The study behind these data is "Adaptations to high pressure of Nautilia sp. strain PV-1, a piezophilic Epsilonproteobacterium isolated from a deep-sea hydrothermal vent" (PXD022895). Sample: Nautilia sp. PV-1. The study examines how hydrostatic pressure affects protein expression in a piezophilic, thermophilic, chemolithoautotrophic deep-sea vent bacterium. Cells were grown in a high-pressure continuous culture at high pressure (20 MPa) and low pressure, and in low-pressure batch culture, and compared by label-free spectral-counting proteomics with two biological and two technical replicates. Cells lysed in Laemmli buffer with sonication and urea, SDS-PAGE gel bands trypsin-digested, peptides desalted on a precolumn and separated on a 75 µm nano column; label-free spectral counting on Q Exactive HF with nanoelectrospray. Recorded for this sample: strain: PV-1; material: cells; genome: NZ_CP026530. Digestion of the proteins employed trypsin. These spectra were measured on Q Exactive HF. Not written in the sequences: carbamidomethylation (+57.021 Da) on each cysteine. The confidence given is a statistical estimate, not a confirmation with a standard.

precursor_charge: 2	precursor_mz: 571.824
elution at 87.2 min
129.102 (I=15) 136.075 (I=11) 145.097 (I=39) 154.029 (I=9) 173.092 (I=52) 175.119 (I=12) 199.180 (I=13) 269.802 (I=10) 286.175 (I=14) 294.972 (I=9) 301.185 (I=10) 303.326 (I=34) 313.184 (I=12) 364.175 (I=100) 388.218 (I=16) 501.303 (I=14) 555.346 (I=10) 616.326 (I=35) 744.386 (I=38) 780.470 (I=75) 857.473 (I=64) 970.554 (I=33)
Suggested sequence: TAILQDISGPK, probability 0.99
Modified residues: none; Calculated mass: 1141.6343 Da; Explained intensity: 53%; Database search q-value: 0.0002; From protein: Pyruvate kinase (pyk, B9L8K7); Order taken from the database: T1-A2, G9-K11
Fragment matches:
129.102 (I=15)[y1-H2O+] 136.075 (I=11)[?] 145.097 (I=39)[a2+] 154.029 (I=9)[?] 173.092 (I=52)[b2+] 175.119 (I=12)[?] 199.180 (I=13)[?] 269.802 (I=10)[?] 286.175 (I=14)[b3+] 294.972 (I=9)[?] 301.185 (I=10)[y3+] 303.326 (I=34)[?] 313.184 (I=12)[?] 364.175 (I=100)[?] 388.218 (I=16)[y4+] 501.303 (I=14)[y5+] 555.346 (I=10)[?] 616.326 (I=35)[y6+] 744.386 (I=38)[y7+] 780.470 (I=75)[?] 857.473 (I=64)[y8+] 970.554 (I=33)[y9+]